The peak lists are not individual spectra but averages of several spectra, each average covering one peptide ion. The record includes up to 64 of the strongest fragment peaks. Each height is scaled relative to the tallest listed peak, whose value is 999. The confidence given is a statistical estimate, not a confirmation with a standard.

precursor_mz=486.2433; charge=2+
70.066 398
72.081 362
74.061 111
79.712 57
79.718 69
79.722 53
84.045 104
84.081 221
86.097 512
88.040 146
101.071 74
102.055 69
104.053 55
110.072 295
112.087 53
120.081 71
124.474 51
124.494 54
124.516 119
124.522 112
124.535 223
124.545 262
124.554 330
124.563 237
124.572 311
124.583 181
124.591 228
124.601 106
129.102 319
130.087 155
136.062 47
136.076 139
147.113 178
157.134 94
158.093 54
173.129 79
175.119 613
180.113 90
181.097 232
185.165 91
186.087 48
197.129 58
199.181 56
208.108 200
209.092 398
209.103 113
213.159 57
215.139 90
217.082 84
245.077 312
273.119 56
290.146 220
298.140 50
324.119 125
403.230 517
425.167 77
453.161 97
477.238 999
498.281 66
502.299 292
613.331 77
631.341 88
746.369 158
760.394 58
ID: QPDEVLDR
ID confidence: 0.99
PTMs: none
Molecular formula: C40H66N12O16
Source protein: Isochorismate synthase EntC (entC, P0AEJ2)
Location: 219-226
Species: Escherichia coli
Residues the ladder does not order: Q1-P2
Assignments: imm(P) at 70.07; imm(V) at 72.08; imm(E-18) at 84.05; imm(L/I) at 86.10; imm(D) at 88.04; a1 at 101.07; imm(E) at 102.06; imm(R-17) at 112.09; y1-17 at 158.09; y1 at 175.12; internal VL-28 at 185.17; b2-18 at 208.11; b2-17 at 209.09; internal VL at 213.16; internal DE-28 at 217.08; internal DE at 245.08; y2-17 at 273.12; y2 at 290.15; b3-17 at 324.12; y3 at 403.23; b4-17 at 453.16; p-18(2+) at 477.24; y4 at 502.30; y5-18 at 613.33; y5 at 631.34; y6 at 746.37

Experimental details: Species: Escherichia coli. The data were collected using HCD fragmentation.